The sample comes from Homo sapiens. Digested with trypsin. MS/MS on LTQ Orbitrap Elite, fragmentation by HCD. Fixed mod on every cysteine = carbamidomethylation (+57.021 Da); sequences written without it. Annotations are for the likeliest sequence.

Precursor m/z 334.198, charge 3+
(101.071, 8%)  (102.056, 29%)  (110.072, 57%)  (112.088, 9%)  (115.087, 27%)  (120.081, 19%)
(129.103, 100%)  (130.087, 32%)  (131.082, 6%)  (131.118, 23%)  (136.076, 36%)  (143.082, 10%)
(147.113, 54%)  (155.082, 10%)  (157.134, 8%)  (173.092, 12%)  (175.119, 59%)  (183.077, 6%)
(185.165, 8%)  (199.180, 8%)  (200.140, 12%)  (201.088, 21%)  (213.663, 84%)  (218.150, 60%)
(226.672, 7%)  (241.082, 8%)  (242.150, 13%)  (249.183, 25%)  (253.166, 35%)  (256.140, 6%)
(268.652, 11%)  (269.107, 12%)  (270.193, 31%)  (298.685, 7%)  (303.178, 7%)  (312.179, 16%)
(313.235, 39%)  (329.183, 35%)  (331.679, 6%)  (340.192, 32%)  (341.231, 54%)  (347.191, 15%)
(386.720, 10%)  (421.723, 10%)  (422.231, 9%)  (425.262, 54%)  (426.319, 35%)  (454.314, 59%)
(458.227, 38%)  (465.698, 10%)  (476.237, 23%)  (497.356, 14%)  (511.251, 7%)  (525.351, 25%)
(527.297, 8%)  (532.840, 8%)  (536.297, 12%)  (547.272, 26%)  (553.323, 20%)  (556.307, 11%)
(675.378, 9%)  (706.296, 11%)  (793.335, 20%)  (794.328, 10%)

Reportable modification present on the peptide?
No, there is none to report.

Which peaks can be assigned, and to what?
y(1)-H2O (129.103); y(2) (218.150); b(4) (454.314); b(3) (341.231); y(1) (147.113); a(3) (313.235); y(4)-H2O (458.227); y(3)-H2O (329.183); b(2)-NH3 (253.166); a(4) (426.319); y(1)-NH3 (130.087); b(2) (270.193); imm. E (102.056); y(5) (547.272); b(5) (525.351); y(4) (476.237); y(3) (347.191); a(5) (497.356); y(2)-H2O (200.140); imm. R-NH3 (112.088)

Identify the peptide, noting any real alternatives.
- LRALAEEAK [0.99]

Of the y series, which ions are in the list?
y1, y2, y3, y4 and y5.